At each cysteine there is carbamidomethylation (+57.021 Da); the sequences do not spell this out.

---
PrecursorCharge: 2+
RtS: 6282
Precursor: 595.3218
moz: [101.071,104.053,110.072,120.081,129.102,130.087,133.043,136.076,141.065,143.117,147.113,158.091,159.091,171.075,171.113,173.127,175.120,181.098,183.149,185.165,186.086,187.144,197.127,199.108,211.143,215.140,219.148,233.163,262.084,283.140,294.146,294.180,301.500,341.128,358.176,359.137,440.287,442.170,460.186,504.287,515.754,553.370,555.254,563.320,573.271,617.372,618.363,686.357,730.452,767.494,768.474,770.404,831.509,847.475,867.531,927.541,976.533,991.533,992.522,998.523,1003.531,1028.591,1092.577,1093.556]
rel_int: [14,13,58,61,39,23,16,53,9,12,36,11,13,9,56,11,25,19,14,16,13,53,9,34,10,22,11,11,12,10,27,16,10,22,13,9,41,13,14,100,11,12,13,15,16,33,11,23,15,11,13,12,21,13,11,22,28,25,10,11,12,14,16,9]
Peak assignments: 147.11 -> y1 +K | 294.15 -> y2 +M(+15.99) | 504.29 -> y4 +PL | 617.37 -> y5 +L | 730.45 -> y6 +I | 831.51 -> y7 +T | 991.53 -> y8 +C | 1092.58 -> y9 +T | 199.11 -> b2 +PT | 359.14 -> b3 +C | 460.19 -> b4 +T | 573.27 -> b5 +I | 686.36 -> b6 +L | 129.10 -> y1-H2O | 130.09 -> y1-NH3 | 440.29 -> y4-CH4SO | 553.37 -> y5-CH4SO | 181.10 -> b2-H2O | 341.13 -> b3-H2O | 442.17 -> b4-H2O | 555.25 -> b5-H2O | 171.11 -> a2 | 563.32 -> precursor-CH4SO^2 | 104.05 -> imm(M) | 133.04 -> imm(C(cam))
Ranked matches:
#1 PTCTILPLM(+15.99)K, 0.99
Modified residues: oxidation on M9
Formula: C52H92N12O15S2
Precursor mass error: +3.7 ppm
Bonds covered: 8 of 9
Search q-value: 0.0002
Neutral mass: 1188.629 Da
Order taken from the database: P7-L8

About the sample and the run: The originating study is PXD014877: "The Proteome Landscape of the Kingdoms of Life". The sample: organism: Gallus gallus; fraction: high-pH fraction 7. Protein digestion was performed with trypsin. Fragmentation: HCD; instrument: Q Exactive.